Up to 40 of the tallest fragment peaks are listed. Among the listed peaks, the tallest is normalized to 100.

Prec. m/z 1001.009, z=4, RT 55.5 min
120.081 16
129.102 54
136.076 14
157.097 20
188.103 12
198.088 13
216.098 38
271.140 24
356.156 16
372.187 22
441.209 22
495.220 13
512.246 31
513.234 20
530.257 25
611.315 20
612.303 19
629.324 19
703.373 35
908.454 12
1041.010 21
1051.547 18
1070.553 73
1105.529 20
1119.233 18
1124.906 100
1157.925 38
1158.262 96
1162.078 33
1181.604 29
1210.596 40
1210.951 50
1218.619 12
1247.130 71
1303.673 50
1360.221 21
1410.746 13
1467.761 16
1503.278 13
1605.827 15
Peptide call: GVNTSAVYGFANTLLGILEHERPTHIAACFDTSAPTAR
Confidence in the match: 0.99
Other possibilities: none close
Modifications: none; Chemical formula: C176H274N50O55S; Calculated monoisotopic mass: 3999.9901 Da; Backbone bonds with an ion: 19 of 37; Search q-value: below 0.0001; Organism: Akkermansia muciniphila; Stretches of unproven order: G1-V2, H20-D31, T32-R38
What each peak is: 120.081 (Imm-F) | 129.102 (a2+) | 136.076 (Imm-Y) | 157.097 (b2+) | 188.103 (int(NT-CO)) | 198.088 (int(NT-H2O)) | 216.098 (int(NT)) | 271.140 (b3+) | 372.187 (b4+) | 441.209 (b5-H2O+) | 512.246 (b6-H2O+) | 513.234 (b6-NH3+) | 530.257 (b6+) | 611.315 (b7-H2O+) | 612.303 (b7-NH3+) | 629.324 (b7+) | 703.373 (y7+) | 1041.010 (y19++) | 1051.547 (y29+++) | 1070.553 (y30+++) | 1105.529 (y20++) | 1124.906 (y31+++) | 1157.925 (y32+++) | 1158.262 (y32+++ 13C) | 1162.078 (y21++) | 1181.604 (y33+++) | 1210.596 (y34+++) | 1218.619 (y22++) | 1247.130 (y23++) | 1303.673 (y24++) | 1360.221 (y25++) | 1410.746 (y26++) | 1467.761 (y27++) | 1503.278 (y28++)

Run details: The sample originates from Akkermansia muciniphila ATCC BAA-835. Experimental condition: strain: MucT (ATCC BAA-835); material: cells; medium: basal medium; treatment: vehicle control; time: 21 h. Enzymatic digestion was performed using trypsin. The mass spectrometer used was Orbitrap Exploris 480, with HCD as the fragmentation method.